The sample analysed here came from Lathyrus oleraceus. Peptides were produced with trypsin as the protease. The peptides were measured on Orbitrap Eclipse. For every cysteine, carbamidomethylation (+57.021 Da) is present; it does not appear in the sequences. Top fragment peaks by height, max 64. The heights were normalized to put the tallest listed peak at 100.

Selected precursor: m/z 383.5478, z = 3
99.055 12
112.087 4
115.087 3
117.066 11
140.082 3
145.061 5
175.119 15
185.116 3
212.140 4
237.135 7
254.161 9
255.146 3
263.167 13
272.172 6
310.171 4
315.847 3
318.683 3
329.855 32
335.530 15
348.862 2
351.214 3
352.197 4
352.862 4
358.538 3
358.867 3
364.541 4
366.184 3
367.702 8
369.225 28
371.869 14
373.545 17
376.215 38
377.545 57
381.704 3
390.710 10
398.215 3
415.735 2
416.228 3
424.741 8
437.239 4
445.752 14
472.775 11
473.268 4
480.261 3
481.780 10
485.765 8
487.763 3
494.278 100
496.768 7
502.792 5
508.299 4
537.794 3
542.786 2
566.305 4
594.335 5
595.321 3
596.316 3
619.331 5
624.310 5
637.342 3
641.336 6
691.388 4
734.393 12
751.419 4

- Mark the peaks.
  m/z 175.119: y1+ +R
m/z 272.172: y2+ +P
m/z 369.225: y3+ +P
m/z 185.116: y3++
m/z 263.167: y4++ +R
m/z 751.419: y6+ +PE
m/z 376.215: y6++
m/z 502.792: y8++ +PR
m/z 335.530: y8+++
m/z 364.541: y9+++ +S
m/z 145.061: b2+ +GS
m/z 398.215: b4+ +PR
m/z 624.310: b6+ +PE
m/z 390.710: b7++ +R
m/z 487.763: b9++ +PP
m/z 254.161: y2-H2O+
m/z 255.146: y2-NH3+
m/z 351.214: y3-H2O+
m/z 352.197: y3-NH3+
m/z 508.299: y4-NH3+
m/z 637.342: y5-NH3+
m/z 318.683: y5-H2O++
m/z 734.393: y6-NH3+
m/z 367.702: y6-NH3++
m/z 445.752: y7-NH3++
m/z 494.278: y8-NH3++
m/z 537.794: y9-NH3++
m/z 381.704: b7-H2O++
m/z 117.066: a2+
m/z 596.316: a6+
m/z 377.545: p-H2O+++
m/z 480.261: int(PRPE)
m/z 112.087: immonium R-NH3

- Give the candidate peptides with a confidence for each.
  GSPRPERPPR (secure)